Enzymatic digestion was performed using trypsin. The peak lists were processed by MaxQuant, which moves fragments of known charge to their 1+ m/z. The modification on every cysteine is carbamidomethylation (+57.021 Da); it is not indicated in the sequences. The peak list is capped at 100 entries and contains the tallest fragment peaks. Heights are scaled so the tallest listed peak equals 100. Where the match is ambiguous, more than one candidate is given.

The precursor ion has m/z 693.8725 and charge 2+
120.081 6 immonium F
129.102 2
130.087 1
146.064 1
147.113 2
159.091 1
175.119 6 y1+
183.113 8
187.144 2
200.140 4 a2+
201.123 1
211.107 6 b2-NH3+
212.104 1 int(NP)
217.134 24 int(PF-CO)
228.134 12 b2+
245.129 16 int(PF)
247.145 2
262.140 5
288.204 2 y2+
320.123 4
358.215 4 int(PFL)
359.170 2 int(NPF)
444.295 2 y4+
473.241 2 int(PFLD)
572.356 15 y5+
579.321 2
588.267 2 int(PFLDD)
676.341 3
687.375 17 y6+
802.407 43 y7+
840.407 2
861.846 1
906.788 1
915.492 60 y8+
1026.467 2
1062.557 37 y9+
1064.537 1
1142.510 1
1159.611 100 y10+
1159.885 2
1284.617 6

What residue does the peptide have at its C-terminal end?
Arginine (R)

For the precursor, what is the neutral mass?
M = (m/z − 1.00728) × 2 = 1385.730 Da.

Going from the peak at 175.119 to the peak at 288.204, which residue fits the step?
Measured gap 113.085 versus residue mass 113.084: a match to leucine or isoleucine (L/I).

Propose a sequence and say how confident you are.
LNPFLDDQGVLR
Chance of being right: 99%